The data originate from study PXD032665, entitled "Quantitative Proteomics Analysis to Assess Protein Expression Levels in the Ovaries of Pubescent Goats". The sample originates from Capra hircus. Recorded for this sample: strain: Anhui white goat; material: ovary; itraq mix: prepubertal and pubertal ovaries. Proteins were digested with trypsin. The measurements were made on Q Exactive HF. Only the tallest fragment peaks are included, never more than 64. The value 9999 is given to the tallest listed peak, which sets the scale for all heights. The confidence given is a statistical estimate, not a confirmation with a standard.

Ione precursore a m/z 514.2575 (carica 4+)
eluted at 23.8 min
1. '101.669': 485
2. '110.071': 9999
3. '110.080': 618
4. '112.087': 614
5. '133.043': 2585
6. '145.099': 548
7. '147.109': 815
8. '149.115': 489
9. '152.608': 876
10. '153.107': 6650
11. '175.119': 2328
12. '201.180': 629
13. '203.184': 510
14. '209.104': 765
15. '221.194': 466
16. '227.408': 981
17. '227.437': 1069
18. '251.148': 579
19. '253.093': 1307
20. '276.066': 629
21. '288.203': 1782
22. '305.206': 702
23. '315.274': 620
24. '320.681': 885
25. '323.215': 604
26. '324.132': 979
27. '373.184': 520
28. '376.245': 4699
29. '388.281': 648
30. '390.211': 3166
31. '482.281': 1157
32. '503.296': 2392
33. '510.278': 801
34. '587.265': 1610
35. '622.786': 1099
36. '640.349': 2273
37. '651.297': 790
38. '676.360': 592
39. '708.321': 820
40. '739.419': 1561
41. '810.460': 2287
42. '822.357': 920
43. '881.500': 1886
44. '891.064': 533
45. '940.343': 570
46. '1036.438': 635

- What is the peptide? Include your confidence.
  {"[iTRAQ8plex]-AC[Carbamidomethyl]DGNVDHAAVHITNR": 0.99}

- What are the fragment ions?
  y1 at 175.12 | y3 at 390.21 | y4 at 503.30 | y5 at 640.35 | y5(2+) at 320.68 | y6 at 739.42 | y7 at 810.46 | y8 at 881.50 | b1 at 376.25 | b3 at 651.30 | b4 at 708.32 | b5 at 822.36 | b8(2+) at 587.27 | b9(2+) at 622.79 | y3-NH3 at 373.18 | int(HA) at 209.10 | int(HI) at 251.15 | int(DH) at 253.09 | int(C[Carbamidomethyl]D) at 276.07 | int(DHA) at 324.13 | H immonium at 110.07 | R-NH3 immonium at 112.09 | C(cam) immonium at 133.04